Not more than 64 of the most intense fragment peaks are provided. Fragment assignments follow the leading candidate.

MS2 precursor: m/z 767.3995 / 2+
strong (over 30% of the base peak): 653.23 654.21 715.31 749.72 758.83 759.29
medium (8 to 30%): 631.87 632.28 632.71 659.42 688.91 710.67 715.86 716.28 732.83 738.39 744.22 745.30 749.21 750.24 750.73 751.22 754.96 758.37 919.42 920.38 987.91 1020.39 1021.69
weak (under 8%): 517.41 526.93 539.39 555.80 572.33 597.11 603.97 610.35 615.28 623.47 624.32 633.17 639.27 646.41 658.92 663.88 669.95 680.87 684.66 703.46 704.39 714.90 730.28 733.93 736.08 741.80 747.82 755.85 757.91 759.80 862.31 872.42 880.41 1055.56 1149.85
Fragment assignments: {"517.41": "y5", "646.41": "y6", "862.31": "y8", "919.42": "y9", "1020.39": "y10", "631.87": "y12 2+", "615.28": "b6", "654.21": "b7-H2O", "758.83": "p-H2O 2+", "759.29": "p-NH3 2+"}
Call: SAINKTGTDEGALTR
Assignment confidence: 90%
Formula: C62H108N20O25 | Backbone bonds with an ion: 6 of 14 | Stretches of unproven order: S1-I3, N4-K5, T8-D9, G11-R15

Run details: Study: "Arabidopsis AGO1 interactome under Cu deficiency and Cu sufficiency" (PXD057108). Species sampled: Arabidopsis thaliana. Experimental condition: strain: Col-0; material: seedlings; time: 12 days growth; extract: Strep-Tactin affinity purification of TST-AGO1 complexes. Cleavage enzyme: trypsin. MS/MS on Orbitrap Fusion, fragmentation by CID. Fragment m/z values are accurate only to about 0.5.